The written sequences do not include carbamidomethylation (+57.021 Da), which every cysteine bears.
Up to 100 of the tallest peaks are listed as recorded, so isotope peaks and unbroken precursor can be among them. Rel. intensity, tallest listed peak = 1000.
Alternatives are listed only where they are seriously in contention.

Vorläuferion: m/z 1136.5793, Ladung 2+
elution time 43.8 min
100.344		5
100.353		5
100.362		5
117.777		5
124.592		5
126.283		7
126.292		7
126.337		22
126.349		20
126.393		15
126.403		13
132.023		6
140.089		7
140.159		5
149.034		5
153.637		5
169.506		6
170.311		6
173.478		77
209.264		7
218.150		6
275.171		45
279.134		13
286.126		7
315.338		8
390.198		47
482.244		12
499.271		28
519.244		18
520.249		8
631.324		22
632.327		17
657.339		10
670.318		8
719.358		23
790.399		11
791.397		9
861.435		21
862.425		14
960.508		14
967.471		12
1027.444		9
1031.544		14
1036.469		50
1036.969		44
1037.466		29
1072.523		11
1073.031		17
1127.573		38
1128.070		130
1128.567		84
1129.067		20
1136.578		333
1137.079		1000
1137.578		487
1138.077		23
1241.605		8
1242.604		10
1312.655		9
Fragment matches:
- 218.150: y2
- 275.171: y3
- 390.198: y4
- 519.244: y5
- 719.358: y7
- 790.399: y8
- 861.435: y9
- 960.508: y10
- 1031.544: y11
- 967.471: y20^2+
- 1072.523: y22^2+
- 499.271: b4
- 1241.605: b12
- 1312.655: b13
- 482.244: b4-NH3
- 1127.573: precursor-H2O^2+
- 1128.070: precursor-NH3^2+
- 1136.578: precursor^2+
- 520.249: y5 M+1
- 791.397: y8 M+1
- 1073.031: y22^2+ M+1
- 1128.567: precursor-NH3^2+ M+1
- 1129.067: precursor-NH3^2+ M+2
- 1242.604: b12 M+1
ID: KPLCPTETTAAAAVAASLEN[+0.9840]GAK
Match probability: 0.98
Modifications: deamidation on N20; Elemental formula: C96H162N26O35S; Precursor mass error: +1.0 ppm; Share of listed intensity explained: 32%; Bonds covered: 12 of 22; Species: Schizosaccharomyces japonicus; Neutral mass: 2271.144 Da; Order not fixed by the main ion series: P2-L3, P5-A12, S17-L18, A22-K23

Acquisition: Species of origin: Schizosaccharomyces japonicus. Sample conditions: material: vegetative cells; genotype: Pab2-TurboID fusion; treatment: bait: Pab2-TurboID proximity labeling; extract: streptavidin enrichment of biotinylated proteins. The digest was prepared with trypsin. Acquisition details: instrument Orbitrap Fusion, fragmentation HCD.